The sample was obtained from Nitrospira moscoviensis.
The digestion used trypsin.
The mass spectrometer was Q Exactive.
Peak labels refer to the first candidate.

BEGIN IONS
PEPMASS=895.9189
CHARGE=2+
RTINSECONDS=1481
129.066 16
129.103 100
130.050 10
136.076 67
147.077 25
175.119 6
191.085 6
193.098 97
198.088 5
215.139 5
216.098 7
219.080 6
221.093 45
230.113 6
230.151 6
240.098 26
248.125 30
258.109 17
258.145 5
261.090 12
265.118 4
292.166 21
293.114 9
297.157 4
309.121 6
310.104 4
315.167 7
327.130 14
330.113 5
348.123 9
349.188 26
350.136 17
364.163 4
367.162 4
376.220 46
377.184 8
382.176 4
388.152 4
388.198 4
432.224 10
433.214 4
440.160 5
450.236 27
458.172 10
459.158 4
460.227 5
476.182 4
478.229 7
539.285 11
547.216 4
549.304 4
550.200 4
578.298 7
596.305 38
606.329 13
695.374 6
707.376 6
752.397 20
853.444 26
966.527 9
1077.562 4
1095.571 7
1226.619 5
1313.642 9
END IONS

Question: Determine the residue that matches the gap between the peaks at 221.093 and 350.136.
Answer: The residue matching the gap of 129.043 is glutamate (E), residue mass 129.043.

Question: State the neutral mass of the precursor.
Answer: In daltons, 1789.823, from (m/z − 1.00728) × 2.

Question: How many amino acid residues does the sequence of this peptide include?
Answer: It contains 16 residues.

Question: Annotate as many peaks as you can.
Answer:
- y(1)-H2O, 129.07
- y(1)-NH3, 130.05
- Imm-Y, 136.08
- y(1), 147.08
- int. SM-CO, 191.09
- a(2), 193.10
- int. QS-H2O, 198.09
- int. IT, 215.14
- int. QS, 216.10
- int. SM, 219.08
- b(2), 221.09
- y(2)-H2O, 230.11
- int. KT, 230.15
- int. EQ-H2O, 240.10
- y(2), 248.13
- int. EQ, 258.11
- int. TGV, 258.15
- int. ME, 261.09
- int. YE-CO, 265.12
- int. YK, 292.17
- int. YE, 293.11
- int. TGVG, 315.17
- int. SME-H2O, 330.11
- int. SME, 348.12
- int. GYK, 349.19
- b(3), 350.14
- y(3), 376.22
- int. GVGY, 377.18
- int. GYKT, 450.24
- int. EQSM, 476.18
- y(4), 539.29
- b(5)-H2O, 547.22
- y(5)-H2O, 578.30
- y(5), 596.31
- y(6), 695.37
- y(7), 752.40
- y(8), 853.44
- y(9), 966.53
- y(10)-H2O, 1077.56
- y(10), 1095.57
- y(11), 1226.62
- y(12), 1313.64

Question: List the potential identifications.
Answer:
- GYEQSMEITGVGYKTQ [0.99]

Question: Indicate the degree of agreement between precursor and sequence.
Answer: Calculation gives m/z 895.9169, hence an error of +2.2 ppm.

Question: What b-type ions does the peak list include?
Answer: b2 and b3.